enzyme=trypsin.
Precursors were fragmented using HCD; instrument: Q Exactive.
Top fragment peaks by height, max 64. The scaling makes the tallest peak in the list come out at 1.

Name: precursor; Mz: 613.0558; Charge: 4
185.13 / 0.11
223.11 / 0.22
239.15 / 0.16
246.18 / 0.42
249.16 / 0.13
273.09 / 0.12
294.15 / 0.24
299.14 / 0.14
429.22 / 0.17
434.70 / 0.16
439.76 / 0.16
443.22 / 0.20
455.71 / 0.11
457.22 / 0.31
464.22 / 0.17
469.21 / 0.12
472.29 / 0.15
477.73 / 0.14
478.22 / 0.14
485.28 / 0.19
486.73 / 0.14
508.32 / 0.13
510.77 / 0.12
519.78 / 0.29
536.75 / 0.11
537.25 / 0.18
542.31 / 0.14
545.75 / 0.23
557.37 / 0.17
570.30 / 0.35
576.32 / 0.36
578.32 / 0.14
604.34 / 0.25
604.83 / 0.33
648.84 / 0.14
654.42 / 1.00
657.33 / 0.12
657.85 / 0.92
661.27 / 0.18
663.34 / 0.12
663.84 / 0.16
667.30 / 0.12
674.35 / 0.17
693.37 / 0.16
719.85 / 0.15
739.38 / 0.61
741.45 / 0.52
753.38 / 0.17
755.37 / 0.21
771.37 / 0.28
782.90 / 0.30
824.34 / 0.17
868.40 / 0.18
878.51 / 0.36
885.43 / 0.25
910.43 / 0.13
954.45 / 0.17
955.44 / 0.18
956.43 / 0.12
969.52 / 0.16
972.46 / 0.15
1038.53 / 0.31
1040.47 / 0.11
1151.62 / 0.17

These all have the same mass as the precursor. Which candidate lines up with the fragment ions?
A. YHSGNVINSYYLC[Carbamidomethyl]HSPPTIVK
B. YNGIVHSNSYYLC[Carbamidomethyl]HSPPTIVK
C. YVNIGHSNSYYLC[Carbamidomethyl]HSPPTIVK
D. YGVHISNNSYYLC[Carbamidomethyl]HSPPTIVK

Choice D, YGVHISNNSYYLC[Carbamidomethyl]HSPPTIVK.

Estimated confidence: confident
Assignments: 654.42 y6+, 657.85 y11++, 739.38 y12++, 741.45 y7+, 246.18 y2+, 576.32 y10++, 878.51 y8+, 570.30 b5+, 457.22 b4+, 1038.53 y9+, 782.90 y13++, 519.78 y9++, 771.37 b7+, 885.43 b8+, 294.15 internal-GVH, 443.22 b8++, 955.44 b9-H2O+ iso1, 868.40 b8-NH3+, 429.22 a4+, 557.37 y5+, 954.45 b9-H2O+, 1151.62 y10+, 439.76 y8++, 434.70 b8-NH3++, 972.46 b9+, 477.73 b9-H2O++, 486.73 b9++, 648.84 y11-H2O++, 478.22 b9-NH3++, 542.31 a5+, 508.32 internal-PPTIV, 657.33 b6+, 510.77 y9-H2O++